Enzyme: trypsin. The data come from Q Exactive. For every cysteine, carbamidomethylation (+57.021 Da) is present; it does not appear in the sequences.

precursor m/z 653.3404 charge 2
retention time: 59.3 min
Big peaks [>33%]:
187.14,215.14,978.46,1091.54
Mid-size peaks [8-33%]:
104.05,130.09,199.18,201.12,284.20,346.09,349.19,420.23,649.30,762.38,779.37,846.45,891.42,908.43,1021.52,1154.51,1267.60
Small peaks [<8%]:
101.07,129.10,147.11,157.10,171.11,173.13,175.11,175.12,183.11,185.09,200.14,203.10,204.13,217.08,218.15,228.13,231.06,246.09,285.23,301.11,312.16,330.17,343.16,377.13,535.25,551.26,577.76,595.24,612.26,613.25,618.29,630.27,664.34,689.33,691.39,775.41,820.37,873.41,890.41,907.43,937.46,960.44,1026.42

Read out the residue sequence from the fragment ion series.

Taking the precursor at m/z 653.3404 with its charge of 2+, we get a neutral mass of 1304.666 Da.

y series, C-terminal end first, starting from the mass of water plus a proton (19.018):
y1 147.11: +128.09 = K
y2 218.15: +71.04 = A
y3 349.19: +131.04 = M
y4 420.23: +71.04 = A
y5 535.25: +115.02 = D
y6 649.30: +114.05 = N
y7 762.38: +113.08 = L/I
y8 891.42: +129.04 = E
y9 978.46: +87.04 = S
y10 1091.54: +113.08 = L/I
Delta mass, final y ion to intact peptide (MH+): 214.13 = a gap, perhaps L/I + T

Sequence with mass gaps: [gap 214.13]LSELNDAMAK. Leu and Ile weigh the same, so both are written L.

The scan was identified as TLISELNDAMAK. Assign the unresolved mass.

214.13 = TL (calculated 214.132)
Its calculated mass is 1304.665 Da, and the precursor gives 1304.666.

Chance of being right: 0.99
Fragment annotation: a2 187.14, y9 978.46, b2 215.14, y10 1091.54, y7 762.38, y8 891.42, y6 649.30, y4 420.23, immonium M 104.05, y3 349.19, y1-NH3 130.09, y2-NH3 201.12, y2 218.15, y2-H2O 200.14, y5 535.25, int(NDA) 301.11, y1-H2O 129.10, y9-H2O 960.44, y1 147.11, int(SE) 217.08, int(LN) 228.13, y8-H2O 873.41, int(ISE-H2O) 312.16, int(LND) 343.16, int(ISE) 330.17
Likely co-fragmented peptide: TTMMNIIGCMDRPSFGK (3+), giving b2 203.10, y2 204.13, y6 691.39, y8 937.46, y10 1154.51, y11 1267.60